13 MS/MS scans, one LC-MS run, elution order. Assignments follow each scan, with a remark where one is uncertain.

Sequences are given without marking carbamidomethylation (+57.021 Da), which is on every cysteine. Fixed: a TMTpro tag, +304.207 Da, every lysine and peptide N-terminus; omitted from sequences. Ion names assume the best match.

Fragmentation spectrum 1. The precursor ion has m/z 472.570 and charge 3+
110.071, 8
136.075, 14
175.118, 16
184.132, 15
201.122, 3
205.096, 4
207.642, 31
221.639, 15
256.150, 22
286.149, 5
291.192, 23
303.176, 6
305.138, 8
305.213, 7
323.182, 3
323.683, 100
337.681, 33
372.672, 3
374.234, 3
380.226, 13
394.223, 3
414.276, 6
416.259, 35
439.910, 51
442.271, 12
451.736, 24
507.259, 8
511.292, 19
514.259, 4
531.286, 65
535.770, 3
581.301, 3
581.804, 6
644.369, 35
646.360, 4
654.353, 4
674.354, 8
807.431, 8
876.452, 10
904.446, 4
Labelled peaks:
y1 +R 175.118
y2 +Q 303.176
y3 +L 416.259
y4 +D 531.286
y5 +I 644.369
y6 +Y 807.431
b1 +H 442.271
b1²⁺ 221.639
b2²⁺ +S(+79.97) 305.138
y2-NH3 286.149
y4-NH3 514.259
y7-H3PO4 876.452
b2-H3PO4 511.292
b2-H3PO4²⁺ 256.150
b3-H3PO4 674.354
b3-H3PO4²⁺ 337.681
b4-H3PO4²⁺ 394.223
b5-H3PO4²⁺ 451.736
a1 414.276
p-H3PO4³⁺ 439.910
H immonium 110.071
Y immonium 136.075
whole tag 305.213
Assignment: HS(+79.97)YIDLQR, probability 99%
Elemental formula: C53[13C]7H96N15[15N]2O20P | Bonds covered: 7 of 7 | Stretches of unproven order: none

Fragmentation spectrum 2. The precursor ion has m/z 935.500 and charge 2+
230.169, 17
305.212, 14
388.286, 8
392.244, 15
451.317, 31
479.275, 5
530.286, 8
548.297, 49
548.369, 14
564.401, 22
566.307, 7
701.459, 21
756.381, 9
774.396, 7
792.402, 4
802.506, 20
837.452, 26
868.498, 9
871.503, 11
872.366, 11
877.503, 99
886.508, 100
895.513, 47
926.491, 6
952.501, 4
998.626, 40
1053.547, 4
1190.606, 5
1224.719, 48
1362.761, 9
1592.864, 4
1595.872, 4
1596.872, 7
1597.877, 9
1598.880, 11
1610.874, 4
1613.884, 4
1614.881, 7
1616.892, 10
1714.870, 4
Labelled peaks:
y1 +K 451.317
y2 +L 564.401
y3 +H 701.459
y4 +T 802.506
y6 +PV 998.626
y8 +PE 1224.719
b1 +S 392.244
b2 +S 479.275
b5 +S(+79.97)PE 872.366
b3-H3PO4 548.297
b5-H3PO4 774.396
p-H3PO4²⁺ 886.508
p-H2O²⁺ 926.491
whole tag 305.212
Assignment: SSS(+79.97)PEPVTHLK, probability 98%
Elemental formula: C67[13C]14H135N16[15N]4O27P | Bonds covered: 8 of 10 | Stretches of unproven order: P4-E5, P6-V7

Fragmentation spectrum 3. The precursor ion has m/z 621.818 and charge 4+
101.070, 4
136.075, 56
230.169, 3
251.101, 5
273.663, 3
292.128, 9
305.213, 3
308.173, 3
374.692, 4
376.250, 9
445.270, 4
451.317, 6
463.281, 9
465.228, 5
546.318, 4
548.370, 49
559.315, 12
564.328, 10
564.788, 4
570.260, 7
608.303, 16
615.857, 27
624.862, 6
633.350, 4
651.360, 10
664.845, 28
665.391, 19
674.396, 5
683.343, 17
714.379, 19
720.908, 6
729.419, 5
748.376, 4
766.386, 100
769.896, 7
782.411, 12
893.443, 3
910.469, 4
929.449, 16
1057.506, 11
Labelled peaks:
y1 +K 451.317
y2 +P 548.370
y6²⁺ 564.788
y7²⁺ +S 608.303
y8²⁺ +I 664.845
y9²⁺ +V 714.379
b1 +A 376.250
b2 +S 463.281
b3 +T 564.328
b4 +S 651.360
b5 +D 766.386
b6 +Y 929.449
b7 +Q 1057.506
y7-H3PO4²⁺ 559.315
y8-H3PO4²⁺ 615.857
y9-H3PO4²⁺ 665.391
y10-H3PO4²⁺ 729.419
y10-NH3²⁺ 769.896
b2-H2O 445.270
b3-H2O 546.318
b4-H2O 633.350
b5-H2O 748.376
int YQ 292.128
Q immonium 101.070
Y immonium 136.075
whole tag 305.213
Assignment: ASTSDYQVISDRQT(+79.97)PK, probability 85%; or ASTSDYQVIS(+79.97)DRQTPK, probability 10%
Elemental formula: C91[13C]14H173N24[15N]4O38P | Bonds covered: 12 of 15 | Stretches of unproven order: D11-T14

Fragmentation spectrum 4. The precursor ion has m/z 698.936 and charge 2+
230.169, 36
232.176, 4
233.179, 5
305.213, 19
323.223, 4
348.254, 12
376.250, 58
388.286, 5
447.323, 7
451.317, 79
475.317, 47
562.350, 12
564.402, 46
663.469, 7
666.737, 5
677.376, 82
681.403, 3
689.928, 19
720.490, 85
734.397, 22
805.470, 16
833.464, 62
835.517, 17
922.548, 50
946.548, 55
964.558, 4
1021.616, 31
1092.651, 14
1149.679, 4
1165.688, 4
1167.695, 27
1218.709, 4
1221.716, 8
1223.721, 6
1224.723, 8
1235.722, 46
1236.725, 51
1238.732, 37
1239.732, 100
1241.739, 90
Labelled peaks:
y1 +K 451.317
y2 +I 564.402
y3 +V 663.469
y4 +G 720.490
y5 +D 835.517
y6 +S 922.548
y7 +V 1021.616
b1 +A 376.250
b2 +V 475.317
b3 +S 562.350
b4 +D 677.376
b5 +G 734.397
b6 +V 833.464
b7 +I 946.548
a1 348.254
a2 447.323
a6 805.470
p-H2O²⁺ 689.928
whole tag 305.213
Assignment: AVSDGVIK, probability 99%
Elemental formula: C50[13C]14H111N11[15N]4O18 | Bonds covered: 7 of 7 | Stretches of unproven order: none

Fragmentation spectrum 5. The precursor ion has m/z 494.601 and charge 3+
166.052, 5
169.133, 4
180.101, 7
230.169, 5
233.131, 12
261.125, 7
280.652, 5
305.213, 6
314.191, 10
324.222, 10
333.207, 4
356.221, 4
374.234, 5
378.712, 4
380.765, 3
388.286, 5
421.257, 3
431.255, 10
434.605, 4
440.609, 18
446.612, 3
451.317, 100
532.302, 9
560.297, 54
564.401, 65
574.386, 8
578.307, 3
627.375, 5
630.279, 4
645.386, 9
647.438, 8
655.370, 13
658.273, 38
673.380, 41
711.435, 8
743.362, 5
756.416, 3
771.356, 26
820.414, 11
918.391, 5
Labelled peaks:
y1 +K 451.317
y2 +I 564.401
y3 +M(+15.99) 711.435
y3²⁺ 356.221
b3 +S(+79.97)GE 658.273
b4 +L 771.356
b5 +M(+15.99) 918.391
y3-CH4SO 647.438
y3-CH4SO²⁺ 324.222
b2-H3PO4 431.255
b3-H3PO4 560.297
b4-H3PO4 673.380
b5-H3PO4 820.414
a3 630.279
a4 743.362
int LM(+15.99)-CO 233.131
int LM(+15.99) 261.125
whole tag 305.213
Assignment: S(+79.97)GELM(+15.99)IK, probability 98%
Elemental formula: C49[13C]14H111N10[15N]4O21PS | Bonds covered: 4 of 6 | Stretches of unproven order: S1-E3

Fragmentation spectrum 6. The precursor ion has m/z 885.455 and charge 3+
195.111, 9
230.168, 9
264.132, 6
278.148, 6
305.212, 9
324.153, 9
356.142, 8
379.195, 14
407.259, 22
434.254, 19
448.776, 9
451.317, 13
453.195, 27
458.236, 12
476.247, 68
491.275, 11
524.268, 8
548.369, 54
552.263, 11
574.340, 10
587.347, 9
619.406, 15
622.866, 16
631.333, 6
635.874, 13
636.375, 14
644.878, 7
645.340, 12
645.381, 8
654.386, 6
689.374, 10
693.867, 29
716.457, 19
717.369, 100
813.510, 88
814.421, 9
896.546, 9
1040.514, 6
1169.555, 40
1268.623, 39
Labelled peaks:
y1 +K 451.317
y2 +P 548.369
y3 +A 619.406
y4 +P 716.457
y5 +P 813.510
y5²⁺ 407.259
y9²⁺ 645.340
y10²⁺ +P 693.867
b1 +E 434.254
b2 +G 491.275
b4 +PE 717.369
b5 +P 814.421
b7 +PE 1040.514
b8 +E 1169.555
b9 +V 1268.623
y6-H3PO4 896.546
y6-H3PO4²⁺ 448.776
y10-H3PO4²⁺ 644.878
a4 689.374
int PP 195.111
int PEP 324.153
int PEE 356.142
int EPPE 453.195
int PPEEV 552.263
whole tag 305.212
y10-H3PO4²⁺ M+1 645.381
Assignment: EGPEPPEEVPPPTT(+79.97)PPAPK, probability 98%
Elemental formula: C105[13C]14H187N22[15N]4O39P | Bonds covered: 13 of 18 | Stretches of unproven order: P3-E4, P6-E7, P11-T14

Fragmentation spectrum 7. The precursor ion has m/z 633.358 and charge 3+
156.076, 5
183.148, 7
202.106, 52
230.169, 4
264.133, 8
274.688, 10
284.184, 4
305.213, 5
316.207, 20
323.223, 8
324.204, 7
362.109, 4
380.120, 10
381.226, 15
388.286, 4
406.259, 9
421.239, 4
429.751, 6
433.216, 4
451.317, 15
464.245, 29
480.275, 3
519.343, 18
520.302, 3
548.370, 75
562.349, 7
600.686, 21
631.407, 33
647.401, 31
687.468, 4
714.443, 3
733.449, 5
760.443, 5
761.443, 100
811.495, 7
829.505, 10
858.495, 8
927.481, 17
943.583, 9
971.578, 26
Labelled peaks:
y1 +K 451.317
y2 +P 548.370
y2²⁺ 274.688
y5 +PTT(+79.97) 927.481
y5²⁺ 464.245
b1 +T 406.259
b2 +L 519.343
b3 +Q 647.401
b4 +N 761.443
b5 +P 858.495
b6 +L 971.578
y3-H3PO4 631.407
y3-H3PO4²⁺ 316.207
y5-H3PO4 829.505
a4 733.449
a6 943.583
int PTT(+79.97)-H2O 362.109
int PTT(+79.97) 380.120
whole tag 305.213
Assignment: TLQNPLPTT(+79.97)PK, probability 99%
Elemental formula: C70[13C]14H143N16[15N]4O26P | Bonds covered: 8 of 10 | Stretches of unproven order: P7-T9

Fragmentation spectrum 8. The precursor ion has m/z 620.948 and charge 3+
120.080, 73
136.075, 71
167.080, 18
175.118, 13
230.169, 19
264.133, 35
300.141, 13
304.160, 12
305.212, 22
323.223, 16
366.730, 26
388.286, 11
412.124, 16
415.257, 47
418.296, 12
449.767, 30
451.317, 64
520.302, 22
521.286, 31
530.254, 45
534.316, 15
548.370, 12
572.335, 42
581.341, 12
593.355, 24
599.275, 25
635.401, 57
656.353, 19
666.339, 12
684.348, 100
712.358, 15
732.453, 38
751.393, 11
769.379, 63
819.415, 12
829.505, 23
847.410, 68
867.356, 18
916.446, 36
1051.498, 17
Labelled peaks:
y1 +R 175.118
y2 +E 304.160
y4 +PE 530.254
y7 +GLS(+79.97) 867.356
b2 +ES 521.286
b3 +Y 684.348
b4 +Y 847.410
b6 +FG 1051.498
y5-H3PO4 599.275
y5-H3PO4²⁺ 300.141
y6-H3PO4 712.358
y7-H3PO4 769.379
y8-H3PO4 916.446
b3-H2O 666.339
a3 656.353
a4 819.415
F immonium 120.080
Y immonium 136.075
whole tag 305.212
Assignment: ESYYFGLS(+79.97)PEER, probability 99%
Elemental formula: C75[13C]7H119N16[15N]2O29P | Bonds covered: 8 of 11 | Stretches of unproven order: E1-S2, L7-S8, P9-E10

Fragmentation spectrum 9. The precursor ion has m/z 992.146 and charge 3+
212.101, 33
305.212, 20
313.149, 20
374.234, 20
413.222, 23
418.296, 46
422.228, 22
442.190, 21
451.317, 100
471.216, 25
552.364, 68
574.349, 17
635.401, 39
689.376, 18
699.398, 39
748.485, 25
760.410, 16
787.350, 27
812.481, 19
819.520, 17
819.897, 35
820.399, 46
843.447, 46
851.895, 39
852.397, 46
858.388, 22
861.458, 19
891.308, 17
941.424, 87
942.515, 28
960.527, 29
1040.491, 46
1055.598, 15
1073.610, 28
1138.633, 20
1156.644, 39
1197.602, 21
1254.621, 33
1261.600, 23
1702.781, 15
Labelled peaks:
y1 +K 451.317
y2 +T 552.364
y3 +M(+15.99) 699.398
y4 +L 812.481
y8 1261.600
y12 1702.781
y12²⁺ 851.895
b1 +L 418.296
b4 +SS(+79.97)D 787.350
b5 +A 858.388
y3-CH4SO 635.401
y4-CH4SO 748.485
y8-CH4SO 1197.602
y12-CH4SO²⁺ 819.897
b3-H3PO4 574.349
b4-H3PO4 689.376
b5-H3PO4 760.410
b6-H3PO4 861.458
b6-H2O 941.424
b7-H3PO4 960.527
b7-H2O 1040.491
b8-H3PO4 1073.610
b9-H2O 1254.621
int PN 212.101
int TPN 313.149
int PNTE 442.190
whole tag 305.212
y12-CH4SO²⁺ M+1 820.399
y12²⁺ M+1 852.397
Assignment: LSS(+79.97)DATVLTPNTESSCDLM(+15.99)TK, probability 60%; or LS(+79.97)SDATVLTPNTESSCDLM(+15.99)TK, probability 35%

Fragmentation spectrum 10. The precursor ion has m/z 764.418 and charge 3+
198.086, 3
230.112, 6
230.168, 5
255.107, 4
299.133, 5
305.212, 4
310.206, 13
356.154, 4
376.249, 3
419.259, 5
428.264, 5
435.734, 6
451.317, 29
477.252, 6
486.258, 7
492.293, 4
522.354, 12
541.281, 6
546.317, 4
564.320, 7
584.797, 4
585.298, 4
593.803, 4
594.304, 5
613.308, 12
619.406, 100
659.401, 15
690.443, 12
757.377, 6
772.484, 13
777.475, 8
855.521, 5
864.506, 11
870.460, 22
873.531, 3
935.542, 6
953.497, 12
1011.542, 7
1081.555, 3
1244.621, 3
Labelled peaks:
y1 +K 451.317
y2 +A 522.354
y3 +P 619.406
y3²⁺ 310.206
y4 +A 690.443
y5 +S 777.475
y6 +S 864.506
y7 +A 935.542
b1 +A 376.249
b4 +TS(+79.97)L 757.377
b5 +L 870.460
b3-H3PO4 546.317
b4-H3PO4 659.401
b5-H3PO4 772.484
b6-H3PO4 873.531
b6-H2O 953.497
b7-H2O 1081.555
int TQ 230.112
whole tag 305.212
Assignment: ATS(+79.97)LLTQSGLASSAPAK, probability 65%; or AT(+79.97)SLLTQSGLASSAPAK, probability 35%

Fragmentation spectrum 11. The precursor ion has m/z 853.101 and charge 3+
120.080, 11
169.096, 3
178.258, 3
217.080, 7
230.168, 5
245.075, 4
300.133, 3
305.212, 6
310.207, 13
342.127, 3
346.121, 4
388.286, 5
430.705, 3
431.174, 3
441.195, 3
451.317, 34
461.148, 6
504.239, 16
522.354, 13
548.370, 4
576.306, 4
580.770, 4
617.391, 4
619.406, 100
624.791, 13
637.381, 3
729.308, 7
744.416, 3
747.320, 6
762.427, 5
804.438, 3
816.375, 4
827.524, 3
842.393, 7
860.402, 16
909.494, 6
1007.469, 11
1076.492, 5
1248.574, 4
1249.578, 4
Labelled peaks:
y1 +K 451.317
y2 +A 522.354
y3 +P 619.406
y3²⁺ 310.207
b4 747.320
b5 +L 860.402
b6 +F 1007.469
b4-H2O 729.308
b5-H3PO4 762.427
b5-H2O 842.393
b6-H3PO4 909.494
b7-H2O 1076.492
b9-H2O 1248.574
int PA 169.096
int DT 217.080
int DE 245.075
int TDE 346.121
int VDTD 431.174
int DTDE 461.148
F immonium 120.080
whole tag 305.212
b9-H2O M+1 1249.578
Assignment: SS(+79.97)STLFSTAVDTDEIPAK, probability 45%; or S(+79.97)SSTLFSTAVDTDEIPAK, probability 20%; or SSS(+79.97)TLFSTAVDTDEIPAK, probability 20%

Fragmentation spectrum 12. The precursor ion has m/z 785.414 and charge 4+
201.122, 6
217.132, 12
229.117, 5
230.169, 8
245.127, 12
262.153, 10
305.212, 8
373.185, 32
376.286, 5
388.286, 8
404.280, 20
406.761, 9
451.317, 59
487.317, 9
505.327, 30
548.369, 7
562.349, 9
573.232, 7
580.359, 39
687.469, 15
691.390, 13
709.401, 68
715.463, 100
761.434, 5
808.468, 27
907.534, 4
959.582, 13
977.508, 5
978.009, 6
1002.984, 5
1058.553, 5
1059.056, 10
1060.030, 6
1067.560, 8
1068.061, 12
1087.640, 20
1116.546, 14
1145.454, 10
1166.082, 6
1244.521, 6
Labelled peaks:
y1 +K 451.317
y2 +E 580.359
y3 +E 709.401
y4 +V 808.468
y5 +V 907.534
b1 +V 404.280
b2 +T 505.327
b4 +PL 715.463
b6 +PF 959.582
b7 +Q 1087.640
b15²⁺ 1002.984
b17²⁺ +LN 1116.546
b18²⁺ +V 1166.082
y2-H2O 562.349
y3-H2O 691.390
y15-H3PO4²⁺ 977.508
b2-H2O 487.317
b17-H3PO4²⁺ 1067.560
a1 376.286
a4 687.469
int VE-CO 201.122
int PF-CO 217.132
int VE 229.117
int PF 245.127
int PFQ 373.185
whole tag 305.212
y15-H3PO4²⁺ M+1 978.009
b17-H3PO4²⁺ M+1 1068.061
Assignment: VTPLPFQPQAS(+79.97)SHETLNVVEEK, probability 40%; or VTPLPFQPQASS(+79.97)HETLNVVEEK, probability 40%; or VTPLPFQPQASSHET(+79.97)LNVVEEK, probability 15%

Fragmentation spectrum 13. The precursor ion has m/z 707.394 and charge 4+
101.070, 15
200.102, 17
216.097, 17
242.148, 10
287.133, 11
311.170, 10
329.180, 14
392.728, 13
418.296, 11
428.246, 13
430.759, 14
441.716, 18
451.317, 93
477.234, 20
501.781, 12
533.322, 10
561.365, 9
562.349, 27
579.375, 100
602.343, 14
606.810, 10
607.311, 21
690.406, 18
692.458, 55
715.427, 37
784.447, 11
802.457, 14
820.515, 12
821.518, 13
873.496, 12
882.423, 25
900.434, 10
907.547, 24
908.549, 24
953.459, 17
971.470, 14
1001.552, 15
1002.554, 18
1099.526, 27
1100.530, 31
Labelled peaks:
b5 690.406
Assignment: GSALGIGAVEESLIVPGKS(+79.97)PTR, probability 20%; or T(+79.97)PKQTPLSLSTPASFMK, probability 10%; or something else, probability 70%

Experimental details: Conditions of this sample: fraction: 6. Digest: trypsin. The fragments were produced by HCD.